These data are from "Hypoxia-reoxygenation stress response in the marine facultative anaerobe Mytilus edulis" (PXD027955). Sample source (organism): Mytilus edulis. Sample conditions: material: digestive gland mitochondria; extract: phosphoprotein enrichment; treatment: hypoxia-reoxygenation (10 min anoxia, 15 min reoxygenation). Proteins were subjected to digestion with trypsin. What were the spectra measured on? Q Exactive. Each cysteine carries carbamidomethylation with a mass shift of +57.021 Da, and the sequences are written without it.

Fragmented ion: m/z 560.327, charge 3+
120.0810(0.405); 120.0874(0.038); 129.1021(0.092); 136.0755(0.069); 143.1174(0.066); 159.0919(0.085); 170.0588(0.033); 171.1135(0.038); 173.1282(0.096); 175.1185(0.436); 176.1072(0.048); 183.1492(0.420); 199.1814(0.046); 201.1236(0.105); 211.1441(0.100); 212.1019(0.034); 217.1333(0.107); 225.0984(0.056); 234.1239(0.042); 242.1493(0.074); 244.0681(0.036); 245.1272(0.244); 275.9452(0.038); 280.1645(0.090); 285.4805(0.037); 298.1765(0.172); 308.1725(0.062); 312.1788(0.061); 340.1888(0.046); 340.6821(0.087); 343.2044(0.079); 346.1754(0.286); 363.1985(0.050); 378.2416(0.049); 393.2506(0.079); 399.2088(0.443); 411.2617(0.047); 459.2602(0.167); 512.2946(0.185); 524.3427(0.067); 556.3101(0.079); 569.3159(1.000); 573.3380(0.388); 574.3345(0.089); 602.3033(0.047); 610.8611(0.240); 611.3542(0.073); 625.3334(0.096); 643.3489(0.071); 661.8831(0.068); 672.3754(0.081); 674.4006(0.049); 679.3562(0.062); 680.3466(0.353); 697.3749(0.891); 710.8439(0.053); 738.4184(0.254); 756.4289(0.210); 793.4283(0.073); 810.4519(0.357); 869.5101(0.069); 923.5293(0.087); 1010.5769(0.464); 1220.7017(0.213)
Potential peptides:
* LPFTPISLLQGISHR (prob. 99%)
Molecular formula: C78H127N21O20
Calculated monoisotopic mass: 1677.9566 Da
Explained intensity: 82%
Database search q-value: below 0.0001
Protein match: Calcium load-activated calcium channel (MEDL_46382, A0A8S3TJG7)
Location: 105-119
Protein's organism: Mytilus edulis
Precursor neutral mass: 1677.959 Da
Fragment annotation: 120.08: imm F, 143.12: internal GI-CO, 171.11: internal GI, 173.13: internal IS-CO, 175.12: y1+, 183.15: a2+, 201.12: internal IS, 211.14: b2+, 217.13: internal PF-CO, 225.10: internal SH, 242.15: internal LQ, 245.13: internal PF, 280.16: internal PIS-H2O, 298.18: internal PIS, 312.18: y2+, 340.19: y6-H2O++, 340.68: y6-NH3++, 346.18: internal PFT, 399.21: y3+, 411.26: internal PISL, 459.26: b4+, 512.29: y4+, 524.34: internal PISLL, 556.31: b5+, 569.32: y5+, 610.86: y11++, 643.35: internal PFTPIS, 679.36: y6-H2O+, 680.35: y6-NH3+, 697.37: y6+, 738.42: b7-H2O+, 756.43: b7+, 793.43: y7-NH3+, 810.45: y7+, 869.51: b8+, 923.53: y8+, 1010.58: y9+, 1220.70: y11+